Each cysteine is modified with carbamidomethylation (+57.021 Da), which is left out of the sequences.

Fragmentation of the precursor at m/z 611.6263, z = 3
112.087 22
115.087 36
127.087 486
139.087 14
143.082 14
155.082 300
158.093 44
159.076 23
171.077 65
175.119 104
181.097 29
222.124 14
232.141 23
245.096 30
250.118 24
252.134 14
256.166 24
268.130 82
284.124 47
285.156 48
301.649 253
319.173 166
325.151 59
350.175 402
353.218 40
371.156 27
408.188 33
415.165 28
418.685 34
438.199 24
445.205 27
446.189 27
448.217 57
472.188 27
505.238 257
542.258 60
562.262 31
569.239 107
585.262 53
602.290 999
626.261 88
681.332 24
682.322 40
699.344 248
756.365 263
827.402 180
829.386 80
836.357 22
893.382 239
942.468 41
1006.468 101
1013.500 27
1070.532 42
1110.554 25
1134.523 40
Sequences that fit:
1. GPP[Oxidation]GP[Oxidation]MGPP[Oxidation]GLAGPPGESGR (prob. 30%)
2. GPP[Oxidation]GP[Oxidation]MGPP[Oxidation]GIAGPPGESGR (prob. 30%)
3. GPP[Oxidation]GPM[Oxidation]GPP[Oxidation]GLAGPPGESGR (prob. 5%)
Neutral mass: 1831.857 Da
Interpreted peaks, assuming the first:
112.087 22 imm R-17
115.087 36 ?
127.087 486 a_2
139.087 14 ?
143.082 14 P[Oxidation]G-28 internal
155.082 300 b_2
158.093 44 y_1-17
159.076 23 ?
171.077 65 P[Oxidation]G internal
175.119 104 y_1
181.097 29 ?
222.124 14 ?
232.141 23 y_2
245.096 30 P[Oxidation]M internal
250.118 24 b_3-18
252.134 14 GPP internal
256.166 24 ?
268.130 82 b_3
284.124 47 P[Oxidation]GP[Oxidation] internal
285.156 48 ?
301.649 253 y_6^2
319.173 166 y_3
325.151 59 b_4
350.175 402 y_7^2
353.218 40 ?
371.156 27 PGES internal
408.188 33 ?
415.165 28 P[Oxidation]GP[Oxidation]M internal
418.685 34 ?
438.199 24 b_5
445.205 27 ?
446.189 27 ?
448.217 57 y_4
472.188 27 P[Oxidation]GP[Oxidation]MG internal
505.238 257 y_5
542.258 60 ?
562.262 31 ?
569.239 107 b_6
585.262 53 y_6-17
602.290 999 y_6
626.261 88 b_7
681.332 24 y_7-18
682.322 40 y_7-17
699.344 248 y_7
756.365 263 y_8
827.402 180 y_9
829.386 80 ?
836.357 22 b_9
893.382 239 b_10
942.468 41 ?
1006.468 101 b_11
1013.500 27 ?
1070.532 42 ?
1110.554 25 y_12
1134.523 40 b_13

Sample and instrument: Sample species: Homo sapiens. Sample conditions: material: Achilles tendon; extract: fascicle (laser capture). The peptides result from digestion with trypsin. Tandem mass spectra were obtained on Q Exactive.